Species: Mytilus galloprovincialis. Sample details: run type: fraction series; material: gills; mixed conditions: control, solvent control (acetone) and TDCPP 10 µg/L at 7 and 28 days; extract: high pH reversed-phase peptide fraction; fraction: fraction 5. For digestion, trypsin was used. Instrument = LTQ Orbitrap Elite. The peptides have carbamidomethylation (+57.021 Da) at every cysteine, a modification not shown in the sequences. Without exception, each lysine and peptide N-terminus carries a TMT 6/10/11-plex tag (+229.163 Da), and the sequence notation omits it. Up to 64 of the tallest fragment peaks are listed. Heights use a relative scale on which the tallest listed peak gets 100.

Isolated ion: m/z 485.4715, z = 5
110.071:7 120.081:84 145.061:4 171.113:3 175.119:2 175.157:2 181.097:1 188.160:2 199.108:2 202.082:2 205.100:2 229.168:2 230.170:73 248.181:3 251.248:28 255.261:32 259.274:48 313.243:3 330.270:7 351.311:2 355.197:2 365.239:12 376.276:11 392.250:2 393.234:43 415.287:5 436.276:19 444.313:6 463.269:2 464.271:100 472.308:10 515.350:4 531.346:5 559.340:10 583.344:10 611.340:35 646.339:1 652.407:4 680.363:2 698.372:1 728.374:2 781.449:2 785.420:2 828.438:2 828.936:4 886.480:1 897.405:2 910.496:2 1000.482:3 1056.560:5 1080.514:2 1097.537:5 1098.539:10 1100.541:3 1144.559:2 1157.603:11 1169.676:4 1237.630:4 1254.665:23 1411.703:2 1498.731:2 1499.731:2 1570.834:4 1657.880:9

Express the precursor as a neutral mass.
Applying (m/z − 1.00728) × 5 yields 2422.321 Da.

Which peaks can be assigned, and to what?
376.28: y1, 1056.56: y6, 1157.60: y7, 1254.67: y8, 393.23: b1, 464.27: b2, 611.34: b3, 698.37: b4, 1169.68: b7, 515.35: y2-NH3, 652.41: y3-NH3, 781.45: y4-NH3, 910.50: y5-NH3, 1237.63: y8-NH3, 680.36: b4-H2O, 365.24: a1, 436.28: a2, 583.34: a3, 145.06: int(SG), 171.11: int(PT-CO), 181.10: int(PT-H2O), 199.11: int(PT), 202.08: int(SGG), 415.29: int(GK), 472.31: int(GGK), 559.34: int(SGGK), 110.07: Imm-H, 120.08: Imm-F, 230.17: tag ion

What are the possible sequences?
YAFSGGKPTEEEHRK (secure)